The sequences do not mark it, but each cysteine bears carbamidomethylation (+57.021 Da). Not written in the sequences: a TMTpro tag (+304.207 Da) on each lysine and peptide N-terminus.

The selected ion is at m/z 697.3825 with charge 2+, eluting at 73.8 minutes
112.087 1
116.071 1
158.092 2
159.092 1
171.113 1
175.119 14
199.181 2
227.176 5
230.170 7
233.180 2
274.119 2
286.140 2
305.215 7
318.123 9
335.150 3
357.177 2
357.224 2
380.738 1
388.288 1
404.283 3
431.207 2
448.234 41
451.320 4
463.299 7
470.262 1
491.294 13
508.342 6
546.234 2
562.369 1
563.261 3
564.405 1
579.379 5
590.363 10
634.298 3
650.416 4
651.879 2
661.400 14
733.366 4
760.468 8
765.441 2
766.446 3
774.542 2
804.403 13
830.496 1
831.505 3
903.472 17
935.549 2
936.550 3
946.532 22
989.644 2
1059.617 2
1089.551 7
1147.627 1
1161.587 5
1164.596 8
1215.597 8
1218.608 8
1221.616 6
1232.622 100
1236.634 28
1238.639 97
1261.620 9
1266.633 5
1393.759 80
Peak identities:
- 175.119: y1 +R
- 335.150: y2 +C
- 448.234: y3 +I
- 563.261: y4 +D
- 634.298: y5 +A
- 733.366: y6 +V
- 804.403: y7 +A
- 903.472: y8 +V
- 491.294: b1 +W
- 590.363: b2 +V
- 661.400: b3 +A
- 760.468: b4 +V
- 831.505: b5 +A
- 946.532: b6 +D
- 1059.617: b7 +I
- 158.092: y1-NH3
- 318.123: y2-NH3
- 431.207: y3-NH3
- 546.234: y4-NH3
- 463.299: a1
- 562.369: a2
- 1393.759: p
- 286.140: internal VAD
- 357.177: internal AVAD
- 112.087: R-NH3 immonium
- 159.092: W immonium
- 305.215: whole tag
Candidates, best first:
* WVAVADICR [confident, 99%]
PTMs: only the fixed ones | Monoisotopic mass: 1392.7508 Da | Error: -0.3 ppm | Matched intensity: 45% | Cleavages seen: 8 of 8 | Precursor neutral mass: 1392.750 Da

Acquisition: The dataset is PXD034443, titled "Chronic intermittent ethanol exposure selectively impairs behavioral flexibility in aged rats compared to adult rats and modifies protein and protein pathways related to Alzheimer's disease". The sample comes from Rattus norvegicus. Sample details: material: hippocampus; time: young adult (8 weeks old at start); tmt mix: ethanol gavage and water gavage rats; fraction: 10. The digest was prepared with trypsin. The instrument was Q Exactive HF.